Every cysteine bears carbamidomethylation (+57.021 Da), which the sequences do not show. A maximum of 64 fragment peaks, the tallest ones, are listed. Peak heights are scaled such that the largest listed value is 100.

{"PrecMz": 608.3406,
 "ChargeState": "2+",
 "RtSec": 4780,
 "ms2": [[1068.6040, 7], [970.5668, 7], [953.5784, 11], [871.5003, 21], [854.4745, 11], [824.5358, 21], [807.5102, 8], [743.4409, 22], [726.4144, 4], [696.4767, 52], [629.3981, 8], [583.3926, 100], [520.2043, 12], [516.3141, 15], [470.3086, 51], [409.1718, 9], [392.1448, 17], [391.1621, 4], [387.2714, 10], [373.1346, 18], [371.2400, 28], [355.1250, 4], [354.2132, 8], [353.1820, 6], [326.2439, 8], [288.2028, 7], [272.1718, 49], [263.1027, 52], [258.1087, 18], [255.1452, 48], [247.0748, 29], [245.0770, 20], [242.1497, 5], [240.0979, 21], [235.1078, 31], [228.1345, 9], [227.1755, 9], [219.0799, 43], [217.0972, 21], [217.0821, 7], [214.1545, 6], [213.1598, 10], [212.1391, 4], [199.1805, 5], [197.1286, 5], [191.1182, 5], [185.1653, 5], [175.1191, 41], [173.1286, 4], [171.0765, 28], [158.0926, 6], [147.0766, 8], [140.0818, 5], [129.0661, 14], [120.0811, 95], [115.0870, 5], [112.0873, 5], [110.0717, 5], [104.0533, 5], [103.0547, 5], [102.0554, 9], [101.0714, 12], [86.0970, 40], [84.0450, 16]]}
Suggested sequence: FDEQIIVVPR - 99%
Modified residues: none
Molecular formula: C56H90N14O16
Error: +0.6 ppm
Explained intensity: 73%
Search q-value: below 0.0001
Order not shown by the fragments: none
Labelled peaks: y1 (175.1191), y2 (272.1718), y3 (371.2400), y4 (470.3086), y5 (583.3926), y6 (696.4767), y7 (824.5358), y8 (953.5784), y9 (1068.6040), b2 (263.1027), b3 (392.1448), b4 (520.2043), y1-NH3 (158.0926), y2-NH3 (255.1452), y3-NH3 (354.2132), y7-NH3 (807.5102), a2 (235.1078), IV-CO internal (185.1653), VP internal (197.1286), II-CO internal (199.1805), IV internal (213.1598), QI-CO internal (214.1545), DE-CO internal (217.0821), II internal (227.1755), EQ-H2O internal (240.0979), QI internal (242.1497), DE internal (245.0770), EQ internal (258.1087), IIV internal (326.2439), DEQ-H2O internal (355.1250), DEQ internal (373.1346), imm E-H2O (84.0450), imm L/I (86.0970), imm Q (101.0714), imm E (102.0554), imm R-NH3 (112.0873), imm F (120.0811)
Further peaks fit a co-eluting peptide: DMVQNIEVLR, charge 2, m/z 608.82; its peaks: b2 (247.0748), y2 (288.2028), y3 (387.2714), y4 (516.3141), y5 (629.3981), y6 (743.4409), y7 (871.5003), y8 (970.5668)

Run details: The sample was taken from Staphylococcus aureus. Conditions of this sample: strain: SA191REV (sequence type 239); material: cells; medium: LB. Peptides were generated by digestion with trypsin. MS/MS acquired on Q Exactive HF.